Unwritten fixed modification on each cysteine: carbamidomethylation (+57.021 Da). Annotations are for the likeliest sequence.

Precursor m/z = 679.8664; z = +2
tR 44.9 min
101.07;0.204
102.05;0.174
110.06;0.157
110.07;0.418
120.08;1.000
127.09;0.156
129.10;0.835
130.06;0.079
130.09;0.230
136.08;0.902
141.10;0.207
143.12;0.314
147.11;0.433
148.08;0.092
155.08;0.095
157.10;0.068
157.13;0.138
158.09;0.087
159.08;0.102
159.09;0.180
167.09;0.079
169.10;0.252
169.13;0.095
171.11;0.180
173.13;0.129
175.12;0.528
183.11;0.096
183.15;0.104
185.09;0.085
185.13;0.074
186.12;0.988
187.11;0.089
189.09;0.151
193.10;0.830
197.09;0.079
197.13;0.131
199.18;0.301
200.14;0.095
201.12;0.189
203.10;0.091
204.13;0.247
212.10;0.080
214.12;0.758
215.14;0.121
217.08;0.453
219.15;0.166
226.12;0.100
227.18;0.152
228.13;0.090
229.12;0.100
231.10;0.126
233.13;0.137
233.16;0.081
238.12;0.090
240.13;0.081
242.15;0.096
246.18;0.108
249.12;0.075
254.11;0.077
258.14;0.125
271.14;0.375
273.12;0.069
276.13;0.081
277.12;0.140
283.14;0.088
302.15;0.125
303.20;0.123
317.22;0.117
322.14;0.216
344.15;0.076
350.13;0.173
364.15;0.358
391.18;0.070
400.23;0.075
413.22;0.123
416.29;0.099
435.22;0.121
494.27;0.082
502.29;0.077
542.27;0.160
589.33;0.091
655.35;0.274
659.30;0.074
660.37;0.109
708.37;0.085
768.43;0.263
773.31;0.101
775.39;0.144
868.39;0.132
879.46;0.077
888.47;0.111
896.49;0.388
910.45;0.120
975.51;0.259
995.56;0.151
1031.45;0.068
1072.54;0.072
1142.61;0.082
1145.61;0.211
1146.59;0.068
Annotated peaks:
m/z 147.11: y_1 +K
m/z 204.13: y_2 +G
m/z 317.22: y_3 +I
m/z 502.29: y_5 +NA
m/z 589.33: y_6 +S
m/z 775.39: y_8 +DA
m/z 888.47: y_9 +L
m/z 975.51: y_10 +S
m/z 1145.61: y_12 +GI
m/z 214.12: b_2 +NV
m/z 271.14: b_3 +G
m/z 129.10: y_1-H2O
m/z 130.09: y_1-NH3
m/z 187.11: y_2-NH3
m/z 197.09: b_2-NH3
m/z 254.11: b_3-NH3
m/z 186.12: a_2
m/z 242.15: int AIG
m/z 273.12: int ASN
m/z 344.15: int ASNA
Assignment: NVGISLDASNAIGK
Conf.: firm
PTMs: none
Chemical formula: C57H99N17O21
Calculated mass: 1357.7201 Da
Explained intensity: 28%
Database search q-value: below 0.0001
From protein: J domain-containing protein (PHATRDRAFT_43133, B7FQR3)
Residues: 326-339

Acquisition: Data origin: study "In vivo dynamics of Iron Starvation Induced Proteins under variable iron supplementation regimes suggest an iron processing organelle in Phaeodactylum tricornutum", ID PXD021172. Sample origin: Phaeodactylum tricornutum. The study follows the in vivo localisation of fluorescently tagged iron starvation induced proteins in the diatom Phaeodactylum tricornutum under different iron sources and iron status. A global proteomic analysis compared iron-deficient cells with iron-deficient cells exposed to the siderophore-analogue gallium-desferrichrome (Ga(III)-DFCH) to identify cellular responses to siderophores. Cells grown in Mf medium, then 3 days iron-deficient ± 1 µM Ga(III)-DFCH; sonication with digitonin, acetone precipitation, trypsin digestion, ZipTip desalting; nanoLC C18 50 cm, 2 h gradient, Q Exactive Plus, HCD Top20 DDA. Experimental condition: material: cells. For digestion, trypsin was used. Data were collected on Q Exactive Plus.